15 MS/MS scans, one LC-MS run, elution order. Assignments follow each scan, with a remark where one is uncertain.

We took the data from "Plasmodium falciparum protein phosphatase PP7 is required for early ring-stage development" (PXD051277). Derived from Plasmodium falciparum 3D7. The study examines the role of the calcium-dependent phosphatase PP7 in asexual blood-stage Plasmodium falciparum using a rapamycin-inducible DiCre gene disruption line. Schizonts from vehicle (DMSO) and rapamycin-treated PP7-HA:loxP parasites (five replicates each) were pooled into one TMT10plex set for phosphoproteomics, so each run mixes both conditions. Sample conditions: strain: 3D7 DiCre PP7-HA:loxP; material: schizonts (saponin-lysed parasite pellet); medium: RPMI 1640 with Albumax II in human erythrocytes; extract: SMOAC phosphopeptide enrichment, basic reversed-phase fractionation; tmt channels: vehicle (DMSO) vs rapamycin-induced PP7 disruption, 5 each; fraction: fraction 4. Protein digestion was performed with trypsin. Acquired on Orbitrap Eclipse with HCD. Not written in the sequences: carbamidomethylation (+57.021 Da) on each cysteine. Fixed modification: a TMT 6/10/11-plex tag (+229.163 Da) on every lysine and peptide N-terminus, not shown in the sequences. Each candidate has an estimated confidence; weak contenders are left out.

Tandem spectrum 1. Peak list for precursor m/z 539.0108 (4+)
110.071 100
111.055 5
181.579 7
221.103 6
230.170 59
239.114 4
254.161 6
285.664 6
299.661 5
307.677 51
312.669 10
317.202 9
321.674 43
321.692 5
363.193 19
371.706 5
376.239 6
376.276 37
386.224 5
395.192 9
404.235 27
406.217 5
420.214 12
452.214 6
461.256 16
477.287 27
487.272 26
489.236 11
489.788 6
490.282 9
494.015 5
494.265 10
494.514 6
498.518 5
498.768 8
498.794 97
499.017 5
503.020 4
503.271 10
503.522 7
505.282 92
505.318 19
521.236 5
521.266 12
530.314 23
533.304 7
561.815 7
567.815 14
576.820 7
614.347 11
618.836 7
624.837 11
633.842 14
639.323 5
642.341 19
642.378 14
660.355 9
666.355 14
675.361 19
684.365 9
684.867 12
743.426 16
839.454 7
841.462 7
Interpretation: SSTHM[Oxidation]NSS[Phospho]PRTHEK
Confidence: confident, 98%
Runners-up: nothing close
Annotation:
y1+: 376.276
y2+: 505.318
y3+: 642.378
y3++: 321.692
y4+: 743.426
y6++: 498.794
b1+: 317.202
b2+: 404.235
b3+: 505.282
b4+: 642.341
b4++: 321.674
b5++: 395.192
b6++: 452.214
y6-H2O++: 489.788
y6-NH3++: 490.282
y7-H3PO4++: 533.304
y8-H3PO4++: 576.820
y9-H3PO4++: 633.842
b2-H2O+: 386.224
b3-H2O+: 487.272
b4-H2O++: 312.669
a2+: 376.239
a3+: 477.287
a4+: 614.347
internal TH-H2O: 221.103
internal TH: 239.114
internal PR: 254.161
immonium H: 110.071
whole tag: 230.170

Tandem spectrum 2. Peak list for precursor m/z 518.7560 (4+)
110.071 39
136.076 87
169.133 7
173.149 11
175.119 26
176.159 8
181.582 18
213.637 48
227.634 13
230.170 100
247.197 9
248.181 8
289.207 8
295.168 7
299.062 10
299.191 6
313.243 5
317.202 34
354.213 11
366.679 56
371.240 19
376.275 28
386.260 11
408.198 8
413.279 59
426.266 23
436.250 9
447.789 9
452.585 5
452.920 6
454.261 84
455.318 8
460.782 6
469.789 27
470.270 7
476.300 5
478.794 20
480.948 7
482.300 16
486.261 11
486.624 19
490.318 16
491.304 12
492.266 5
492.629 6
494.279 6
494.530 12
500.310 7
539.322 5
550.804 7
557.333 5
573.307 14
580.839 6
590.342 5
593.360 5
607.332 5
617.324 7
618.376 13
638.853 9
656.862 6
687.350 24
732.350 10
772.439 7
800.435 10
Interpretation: SHYDM[Oxidation]NSS[Phospho]PKPVR
Confidence: fairly confident, 95%
Runners-up: nothing close
Annotation:
y1+: 175.119
y3+: 371.240
y5++: 413.279
b1+: 317.202
b2+: 454.261
b2++: 227.634
b3+: 617.324
b4+: 732.350
b4++: 366.679
y3-NH3+: 354.213
y6-H3PO4++: 447.789
y7-H3PO4++: 491.304
b2-H2O+: 436.250
a1+: 289.207
a2+: 426.266
internal PK: 455.318
immonium H: 110.071
immonium Y: 136.076
whole tag: 230.170

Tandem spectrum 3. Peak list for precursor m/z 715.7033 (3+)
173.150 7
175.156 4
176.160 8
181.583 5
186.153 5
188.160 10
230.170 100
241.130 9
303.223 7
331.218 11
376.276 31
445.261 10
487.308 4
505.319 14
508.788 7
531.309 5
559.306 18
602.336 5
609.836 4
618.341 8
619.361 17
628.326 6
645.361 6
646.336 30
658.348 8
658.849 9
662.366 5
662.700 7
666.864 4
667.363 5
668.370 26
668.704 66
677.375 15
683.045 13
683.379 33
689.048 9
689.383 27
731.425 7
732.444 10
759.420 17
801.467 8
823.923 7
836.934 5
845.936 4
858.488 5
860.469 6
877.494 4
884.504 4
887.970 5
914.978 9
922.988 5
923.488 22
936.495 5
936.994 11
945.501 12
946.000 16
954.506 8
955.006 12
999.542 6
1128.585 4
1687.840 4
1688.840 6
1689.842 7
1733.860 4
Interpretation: TNNSITRETS[Phospho]LNEK
Confidence: fairly confident, 90%
Runners-up: TNNSITRET[Phospho]SLNEK, doubtful, 10%
The fragments leave the site open.
Annotation (top candidate):
y1+: 376.276
y2+: 505.319
y3+: 619.361
y4+: 732.444
b1+: 331.218
b2+: 445.261
b3+: 559.306
b4+: 646.336
b5+: 759.420
b6+: 860.469
b7++: 508.788
y2-H2O+: 487.308
y3-NH3+: 602.336
y5-H3PO4+: 801.467
b4-H2O+: 628.326
b7-NH3+: 999.542
b8-NH3+: 1128.585
b10-H3PO4++: 658.348
a1+: 303.223
a3+: 531.309
a4+: 618.341
a5+: 731.425
precursor-H3PO4+++: 683.045
whole tag: 230.170
b10-H3PO4++ M+1: 658.849

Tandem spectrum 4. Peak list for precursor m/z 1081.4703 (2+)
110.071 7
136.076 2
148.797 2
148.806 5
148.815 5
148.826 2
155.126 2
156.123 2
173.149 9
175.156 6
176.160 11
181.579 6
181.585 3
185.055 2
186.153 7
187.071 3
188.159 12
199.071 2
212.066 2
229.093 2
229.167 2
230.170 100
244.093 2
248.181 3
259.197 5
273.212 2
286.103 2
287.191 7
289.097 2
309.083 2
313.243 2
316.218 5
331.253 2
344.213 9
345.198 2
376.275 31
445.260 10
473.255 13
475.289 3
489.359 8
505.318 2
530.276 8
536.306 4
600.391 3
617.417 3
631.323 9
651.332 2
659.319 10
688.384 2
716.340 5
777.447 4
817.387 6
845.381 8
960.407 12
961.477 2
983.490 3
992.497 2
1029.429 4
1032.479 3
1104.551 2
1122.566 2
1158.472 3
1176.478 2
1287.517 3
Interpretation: GGEGEGEDS[Phospho]EECQIK
Confidence: confident, 99%
Runners-up: nothing close
Annotation:
y1+: 376.275
y2+: 489.359
y3+: 617.417
y4+: 777.447
b1+: 287.191
b2+: 344.213
b3+: 473.255
b4+: 530.276
b5+: 659.319
b6+: 716.340
b7+: 845.381
b8+: 960.407
y3-NH3+: 600.391
y7-H3PO4+: 1104.551
b9-H3PO4+: 1029.429
b10-H3PO4+: 1158.472
b11-H3PO4+: 1287.517
a1+: 259.197
a2+: 316.218
a3+: 445.260
a5+: 631.323
a7+: 817.387
precursor-H3PO4++: 1032.479
internal GEG: 244.093
whole tag: 230.170

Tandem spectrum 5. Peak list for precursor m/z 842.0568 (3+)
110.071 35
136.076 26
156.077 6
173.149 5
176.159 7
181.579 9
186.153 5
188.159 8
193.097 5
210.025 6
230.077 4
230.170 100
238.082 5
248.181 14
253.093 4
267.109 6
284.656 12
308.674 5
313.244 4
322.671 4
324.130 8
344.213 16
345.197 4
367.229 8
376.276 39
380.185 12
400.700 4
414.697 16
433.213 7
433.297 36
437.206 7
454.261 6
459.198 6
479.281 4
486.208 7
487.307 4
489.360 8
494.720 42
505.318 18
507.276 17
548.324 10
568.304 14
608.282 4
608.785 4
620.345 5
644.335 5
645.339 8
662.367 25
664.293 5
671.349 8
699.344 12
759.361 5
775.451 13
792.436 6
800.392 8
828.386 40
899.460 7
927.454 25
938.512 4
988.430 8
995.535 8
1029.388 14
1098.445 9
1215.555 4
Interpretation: HSNMEVS[Phospho]SQGYGYINDGK
Confidence: tentative, 40%
Runners-up: HSNMEVSS[Phospho]QGYGYINDGK, doubtful, 35%; HSNMEVSSQGY[Phospho]GYINDGK, doubtful, 20%
The fragments leave the site open.
Annotation (top candidate):
y1+: 376.276
y2+: 433.297
y3+: 548.324
y4+: 662.367
y5+: 775.451
y6+: 938.512
y7+: 995.535
b1+: 367.229
b2+: 454.261
b3+: 568.304
b3++: 284.656
b4+: 699.344
b5+: 828.386
b5++: 414.697
b6+: 927.454
y4-NH3+: 645.339
a4+: 671.349
a5+: 800.392
a6+: 899.460
internal ND: 230.077
immonium H: 110.071
immonium Y: 136.076
whole tag: 230.170

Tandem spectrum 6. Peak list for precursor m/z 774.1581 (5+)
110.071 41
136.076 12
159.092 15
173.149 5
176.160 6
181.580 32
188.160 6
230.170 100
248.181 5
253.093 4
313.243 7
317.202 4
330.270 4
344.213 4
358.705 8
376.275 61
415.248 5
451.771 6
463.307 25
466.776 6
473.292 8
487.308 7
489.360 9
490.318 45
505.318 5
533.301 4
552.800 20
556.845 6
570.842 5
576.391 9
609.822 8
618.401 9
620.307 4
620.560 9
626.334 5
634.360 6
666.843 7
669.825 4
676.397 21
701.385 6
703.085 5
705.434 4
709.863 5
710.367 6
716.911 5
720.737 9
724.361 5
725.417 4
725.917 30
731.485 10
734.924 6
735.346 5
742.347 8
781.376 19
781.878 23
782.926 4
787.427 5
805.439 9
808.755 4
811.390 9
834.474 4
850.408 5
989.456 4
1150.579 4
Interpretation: SKEEGDNNNDHYKEEES[Phospho]CEEWNK
Confidence: tentative, 60%
Runners-up: SKEEGDNNNDHY[Phospho]KEEESCEEWNK, doubtful, 30%
The fragments leave the site open.
Annotation (top candidate):
y1+: 376.275
y2+: 490.318
y3+: 676.397
y4+: 805.439
b1+: 317.202
b4++: 466.776
b6++: 552.800
b7++: 609.822
b8++: 666.843
b10++: 781.376
y2-NH3+: 473.292
y4-H2O+: 787.427
immonium H: 110.071
immonium Y: 136.076
immonium W: 159.092
whole tag: 230.170
b10++ M+1: 781.878

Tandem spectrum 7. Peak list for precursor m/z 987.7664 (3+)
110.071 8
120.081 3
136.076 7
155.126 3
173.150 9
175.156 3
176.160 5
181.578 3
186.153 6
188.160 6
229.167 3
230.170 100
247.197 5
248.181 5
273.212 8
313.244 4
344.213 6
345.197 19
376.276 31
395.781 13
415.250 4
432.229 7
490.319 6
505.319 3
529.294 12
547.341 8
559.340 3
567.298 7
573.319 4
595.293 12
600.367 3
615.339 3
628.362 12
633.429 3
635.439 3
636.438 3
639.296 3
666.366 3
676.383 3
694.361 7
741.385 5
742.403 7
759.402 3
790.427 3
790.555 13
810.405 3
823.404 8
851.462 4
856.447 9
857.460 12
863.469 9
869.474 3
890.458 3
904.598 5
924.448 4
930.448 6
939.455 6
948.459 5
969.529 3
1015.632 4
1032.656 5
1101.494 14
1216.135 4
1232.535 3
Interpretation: NANVNNLNY[Phospho]SYAS[Phospho]NNENEGNK
Confidence: doubtful, 25%
Runners-up: NANVNNLNYS[Phospho]YAS[Phospho]NNENEGNK, doubtful, 20%; NANVNNLNY[Phospho]S[Phospho]YASNNENEGNK, doubtful, 20%; NANVNNLNY[Phospho]SY[Phospho]ASNNENEGNK, doubtful, 10%
The fragments leave the site open.
Annotation (top candidate):
y1+: 376.276
y2+: 490.319
y3+: 547.341
y4+: 676.383
y5+: 790.427
b1+: 344.213
b2+: 415.250
b3+: 529.294
b4+: 628.362
b5+: 742.403
b6+: 856.447
b7+: 969.529
a4+: 600.367
immonium Y: 136.076
whole tag: 230.170

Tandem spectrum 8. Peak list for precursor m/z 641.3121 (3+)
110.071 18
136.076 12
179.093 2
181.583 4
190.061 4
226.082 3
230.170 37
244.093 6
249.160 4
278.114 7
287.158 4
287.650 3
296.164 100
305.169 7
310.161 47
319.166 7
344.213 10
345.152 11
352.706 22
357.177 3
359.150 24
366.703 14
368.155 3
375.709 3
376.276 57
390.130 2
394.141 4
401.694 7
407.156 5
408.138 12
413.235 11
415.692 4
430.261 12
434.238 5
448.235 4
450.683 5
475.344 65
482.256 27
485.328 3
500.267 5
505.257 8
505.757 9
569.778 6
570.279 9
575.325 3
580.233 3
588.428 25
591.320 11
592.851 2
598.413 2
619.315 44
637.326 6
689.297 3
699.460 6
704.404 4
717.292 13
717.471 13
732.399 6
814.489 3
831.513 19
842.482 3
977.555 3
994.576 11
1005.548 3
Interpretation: NS[Phospho]S[Phospho]HLYNEIVK
Confidence: fairly confident, 90%
Runners-up: NS[Phospho]SHLY[Phospho]NEIVK, doubtful, 10%
The fragments leave the site open.
Annotation (top candidate):
y1+: 376.276
y2+: 475.344
y3+: 588.428
y4+: 717.471
y5+: 831.513
y6+: 994.576
b1+: 344.213
b4++: 408.138
y4-H2O+: 699.460
y5-NH3+: 814.489
y6-NH3+: 977.555
b2-H3PO4+: 413.235
b3-H3PO4+: 580.233
b4-H3PO4+: 717.292
b4-H3PO4++: 359.150
b5-H3PO4++: 415.692
internal NEI: 357.177
internal YNE: 407.156
immonium H: 110.071
immonium Y: 136.076
whole tag: 230.170

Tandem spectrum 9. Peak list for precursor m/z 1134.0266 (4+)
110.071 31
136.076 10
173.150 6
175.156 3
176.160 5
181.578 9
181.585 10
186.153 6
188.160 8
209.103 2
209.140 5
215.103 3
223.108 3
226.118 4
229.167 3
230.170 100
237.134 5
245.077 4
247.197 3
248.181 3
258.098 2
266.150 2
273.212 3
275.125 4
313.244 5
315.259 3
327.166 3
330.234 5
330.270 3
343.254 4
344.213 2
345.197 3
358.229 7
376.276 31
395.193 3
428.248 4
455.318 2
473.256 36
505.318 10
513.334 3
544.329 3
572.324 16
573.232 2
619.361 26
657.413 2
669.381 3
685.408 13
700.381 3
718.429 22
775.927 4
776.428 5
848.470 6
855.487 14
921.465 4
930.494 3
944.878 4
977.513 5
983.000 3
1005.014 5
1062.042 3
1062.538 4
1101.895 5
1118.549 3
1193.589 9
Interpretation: QDVLYETDKPQTMDEAS[Phospho]YEETVDEDAHHVNEK
Confidence: doubtful, 35%
Runners-up: QDVLYETDKPQTMDEASY[Phospho]EETVDEDAHHVNEK, doubtful, 25%; QDVLYETDKPQTMDEASYEET[Phospho]VDEDAHHVNEK, doubtful, 25%
The fragments leave the site open.
Annotation (top candidate):
y1+: 376.276
y2+: 505.318
y3+: 619.361
y4+: 718.429
y5+: 855.487
y5++: 428.248
b1+: 358.229
b2+: 473.256
b3+: 572.324
b4+: 685.408
b5+: 848.470
b6+: 977.513
b8+: 1193.589
b9++: 775.927
b14++: 1062.042
b12-NH3++: 930.494
a1+: 330.234
a3+: 544.329
a4+: 657.413
internal AH: 209.103
internal HV-CO: 209.140
internal DV: 215.103
internal PQ: 226.118
internal HV: 237.134
internal DE: 245.077
internal HH: 275.125
internal PQT: 327.166
internal KP: 455.318
internal PQTMD: 573.232
immonium H: 110.071
immonium Y: 136.076
whole tag: 230.170
b9++ M+1: 776.428
b14++ M+1: 1062.538

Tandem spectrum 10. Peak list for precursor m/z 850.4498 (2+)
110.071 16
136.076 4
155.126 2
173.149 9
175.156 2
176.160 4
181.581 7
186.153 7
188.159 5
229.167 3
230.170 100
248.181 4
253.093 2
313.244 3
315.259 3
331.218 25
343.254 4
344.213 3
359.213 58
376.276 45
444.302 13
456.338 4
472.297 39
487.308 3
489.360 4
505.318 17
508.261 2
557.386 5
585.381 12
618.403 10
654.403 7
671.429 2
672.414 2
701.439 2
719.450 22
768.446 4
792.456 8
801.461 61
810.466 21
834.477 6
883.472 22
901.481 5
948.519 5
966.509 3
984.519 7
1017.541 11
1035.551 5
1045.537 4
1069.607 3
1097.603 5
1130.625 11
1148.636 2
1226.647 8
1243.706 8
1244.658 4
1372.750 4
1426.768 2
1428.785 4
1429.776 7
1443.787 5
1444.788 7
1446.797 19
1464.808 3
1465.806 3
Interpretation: ELIS[Phospho]NDTLEK
Confidence: confident, 99%
Runners-up: nothing close
Annotation:
y1+: 376.276
y2+: 505.318
y3+: 618.403
y4+: 719.450
y5+: 834.477
y6+: 948.519
b1+: 359.213
b2+: 472.297
b3+: 585.381
y2-H2O+: 487.308
y4-H2O+: 701.439
y7-H3PO4+: 1017.541
y8-H3PO4+: 1130.625
y9-H3PO4+: 1243.706
b4-H3PO4+: 654.403
b5-H3PO4+: 768.446
b6-H3PO4+: 883.472
b7-H3PO4+: 984.519
b8-H3PO4+: 1097.603
b9-H3PO4+: 1226.647
a1+: 331.218
a2+: 444.302
a3+: 557.386
precursor-H3PO4++: 801.461
whole tag: 230.170

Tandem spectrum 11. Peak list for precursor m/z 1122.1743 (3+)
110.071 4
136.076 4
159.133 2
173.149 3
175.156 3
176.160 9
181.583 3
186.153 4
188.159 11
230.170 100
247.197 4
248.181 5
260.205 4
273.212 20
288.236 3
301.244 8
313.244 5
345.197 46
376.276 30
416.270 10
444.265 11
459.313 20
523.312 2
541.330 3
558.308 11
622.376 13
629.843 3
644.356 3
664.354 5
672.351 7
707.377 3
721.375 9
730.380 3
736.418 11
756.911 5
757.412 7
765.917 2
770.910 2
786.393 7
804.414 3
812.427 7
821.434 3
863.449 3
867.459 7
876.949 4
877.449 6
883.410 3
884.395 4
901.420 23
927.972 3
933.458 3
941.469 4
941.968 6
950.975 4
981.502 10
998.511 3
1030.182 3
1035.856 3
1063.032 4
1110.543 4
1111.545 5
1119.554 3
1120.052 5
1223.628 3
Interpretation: DVNNNDKS[Phospho]NVTEELENMNY[Phospho]M[Oxidation]K
Confidence: fairly confident, 90%
Runners-up: DVNNNDKS[Phospho]NVT[Phospho]EELENMNYM[Oxidation]K, doubtful, 10%
The fragments leave the site open.
Annotation (top candidate):
y1+: 376.276
y2+: 523.312
b1+: 345.197
b2+: 444.265
b3+: 558.308
b4+: 672.351
b5+: 786.393
b6+: 901.420
b7++: 629.843
y2-CH4SO+: 459.313
b6-H2O+: 883.410
b6-NH3+: 884.395
b8-H3PO4++: 664.354
b9-H3PO4++: 721.375
b10-H3PO4++: 770.910
b11-H3PO4++: 821.434
a2+: 416.270
a4+: 644.356
immonium Y: 136.076
whole tag: 230.170

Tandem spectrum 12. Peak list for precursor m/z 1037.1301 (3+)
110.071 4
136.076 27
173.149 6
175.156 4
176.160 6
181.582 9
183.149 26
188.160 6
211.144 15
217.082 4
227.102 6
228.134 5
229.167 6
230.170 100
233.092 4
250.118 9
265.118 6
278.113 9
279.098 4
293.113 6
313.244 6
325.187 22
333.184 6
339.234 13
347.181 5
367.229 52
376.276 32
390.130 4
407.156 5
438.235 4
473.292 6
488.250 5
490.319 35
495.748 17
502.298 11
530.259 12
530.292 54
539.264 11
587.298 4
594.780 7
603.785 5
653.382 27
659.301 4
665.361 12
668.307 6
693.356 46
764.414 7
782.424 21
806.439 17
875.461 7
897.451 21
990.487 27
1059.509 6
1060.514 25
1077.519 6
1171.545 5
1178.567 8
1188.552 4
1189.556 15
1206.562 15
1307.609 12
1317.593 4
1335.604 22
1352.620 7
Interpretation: HYYLS[Phospho]DSEEPLNYEYDEYNK
Confidence: confident, 99%
Runners-up: nothing close
Annotation:
y1+: 376.276
y2+: 490.319
y3+: 653.382
y4+: 782.424
y5+: 897.451
y6+: 1060.514
y7+: 1189.556
y8+: 1352.620
b1+: 367.229
b2+: 530.292
b3+: 693.356
b3++: 347.181
b4+: 806.439
y2-NH3+: 473.292
y4-H2O+: 764.414
y7-H2O+: 1171.545
b5-H3PO4+: 875.461
b5-H3PO4++: 438.235
b6-H3PO4+: 990.487
b6-H3PO4++: 495.748
b7-H3PO4+: 1077.519
b7-H3PO4++: 539.264
b8-H3PO4+: 1206.562
b8-H3PO4++: 603.785
b9-H3PO4+: 1335.604
b9-H3PO4++: 668.307
a1+: 339.234
a2+: 502.298
a3+: 665.361
internal PL-CO: 183.149
internal PL: 211.144
internal SE: 217.082
internal EP: 227.102
internal LN: 228.134
internal NY-CO: 250.118
internal YE-CO: 265.118
internal NY: 278.113
internal YD: 279.098
internal YE: 293.113
internal PLN: 325.187
internal NYE: 407.156
internal PLNY: 488.250
immonium H: 110.071
immonium Y: 136.076
whole tag: 230.170

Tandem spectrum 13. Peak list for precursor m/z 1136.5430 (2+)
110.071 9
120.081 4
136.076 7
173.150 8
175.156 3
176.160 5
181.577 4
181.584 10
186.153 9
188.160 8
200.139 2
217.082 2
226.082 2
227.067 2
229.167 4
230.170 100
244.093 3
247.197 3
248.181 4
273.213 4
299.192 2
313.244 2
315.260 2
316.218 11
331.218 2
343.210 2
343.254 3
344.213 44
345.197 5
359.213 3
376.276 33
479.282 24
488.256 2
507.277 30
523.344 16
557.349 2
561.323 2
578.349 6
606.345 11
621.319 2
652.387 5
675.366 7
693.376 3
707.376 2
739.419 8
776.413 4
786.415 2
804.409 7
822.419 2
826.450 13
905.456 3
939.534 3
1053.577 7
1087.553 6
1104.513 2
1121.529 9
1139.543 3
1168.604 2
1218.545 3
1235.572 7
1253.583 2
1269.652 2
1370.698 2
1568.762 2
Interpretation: NYVSET[Phospho]TDNISSEFK
Confidence: leaning, 80%
Runners-up: NYVS[Phospho]ETTDNISSEFK, doubtful, 15%
The fragments leave the site open.
Annotation (top candidate):
y1+: 376.276
y2+: 523.344
y3+: 652.387
y4+: 739.419
y5+: 826.450
y6+: 939.534
y7+: 1053.577
y8+: 1168.604
y9+: 1269.652
b1+: 344.213
b2+: 507.277
b3+: 606.345
b4+: 693.376
b5+: 822.419
y12-H3PO4+: 1568.762
b4-H2O+: 675.366
b5-H2O+: 804.409
b6-H3PO4+: 905.456
b8-H3PO4+: 1121.529
b9-H3PO4+: 1235.572
a1+: 316.218
a2+: 479.282
a3+: 578.349
precursor-H3PO4++: 1087.553
internal SE: 217.082
immonium F: 120.081
immonium Y: 136.076
whole tag: 230.170

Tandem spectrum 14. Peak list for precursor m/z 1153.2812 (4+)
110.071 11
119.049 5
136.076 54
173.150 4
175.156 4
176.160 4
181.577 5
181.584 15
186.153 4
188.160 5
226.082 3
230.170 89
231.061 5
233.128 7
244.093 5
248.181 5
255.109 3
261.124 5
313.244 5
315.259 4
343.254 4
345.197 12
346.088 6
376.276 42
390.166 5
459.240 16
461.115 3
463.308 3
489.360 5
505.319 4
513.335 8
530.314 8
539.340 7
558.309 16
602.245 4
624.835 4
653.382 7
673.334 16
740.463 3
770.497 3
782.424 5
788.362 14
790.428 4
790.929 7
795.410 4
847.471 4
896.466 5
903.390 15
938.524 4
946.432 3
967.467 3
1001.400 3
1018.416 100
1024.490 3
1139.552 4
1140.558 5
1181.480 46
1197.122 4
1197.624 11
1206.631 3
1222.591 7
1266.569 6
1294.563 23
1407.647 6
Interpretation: DNVDDDDYLIVNGTNEPYEET[Phospho]VIKT[Phospho]NENENYK
Confidence: doubtful, 35%
Runners-up: DNVDDDDYLIVNGTNEPY[Phospho]EETVIKT[Phospho]NENENYK, doubtful, 30%; DNVDDDDYLIVNGT[Phospho]NEPYEETVIKT[Phospho]NENENYK, doubtful, 30%
The fragments leave the site open.
Annotation (top candidate):
y1+: 376.276
y2+: 539.340
y3+: 653.382
y4+: 782.424
y5+: 896.466
y7+: 1139.552
b1+: 345.197
b2+: 459.240
b3+: 558.309
b4+: 673.334
b5+: 788.362
b6+: 903.390
b7+: 1018.416
b8+: 1181.480
b9+: 1294.563
b10+: 1407.647
y8-H3PO4+: 1222.591
y9-H3PO4++: 790.428
a3+: 530.314
a9+: 1266.569
internal NE-H2O: 226.082
internal DD: 231.061
internal PY-CO: 233.128
internal NE: 244.093
internal PY: 261.124
internal DDD: 346.088
internal EPY: 390.166
internal DDDD: 461.115
immonium Y: 136.076
whole tag: 230.170
y9-H3PO4++ M+1: 790.929
y7+ M+1: 1140.558

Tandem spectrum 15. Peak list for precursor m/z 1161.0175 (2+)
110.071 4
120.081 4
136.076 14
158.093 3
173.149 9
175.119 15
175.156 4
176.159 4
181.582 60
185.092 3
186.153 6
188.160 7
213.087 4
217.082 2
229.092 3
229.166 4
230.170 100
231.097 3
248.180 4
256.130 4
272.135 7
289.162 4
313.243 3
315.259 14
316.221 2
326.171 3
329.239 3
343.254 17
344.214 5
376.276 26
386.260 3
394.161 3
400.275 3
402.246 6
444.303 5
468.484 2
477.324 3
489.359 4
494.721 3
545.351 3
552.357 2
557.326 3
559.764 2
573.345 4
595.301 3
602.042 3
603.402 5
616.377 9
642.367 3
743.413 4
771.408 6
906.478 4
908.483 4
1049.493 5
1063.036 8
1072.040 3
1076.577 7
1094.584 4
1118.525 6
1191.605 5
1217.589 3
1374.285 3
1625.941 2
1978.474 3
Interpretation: LTES[Phospho]EYDS[Phospho]VYETLINR
Confidence: fairly confident, 95%
Runners-up: nothing close
Annotation:
y1+: 175.119
y2+: 289.162
y3+: 402.246
y5+: 616.377
y7+: 908.483
b1+: 343.254
b2+: 444.303
b3+: 573.345
y1-NH3+: 158.093
y2-NH3+: 272.135
y9-H3PO4+: 1076.577
y10-H3PO4+: 1191.605
b4-H3PO4+: 642.367
b5-H3PO4+: 771.408
b7-H3PO4+: 1049.493
a1+: 315.259
a3+: 545.351
internal YET: 394.161
immonium Y: 136.076
whole tag: 230.170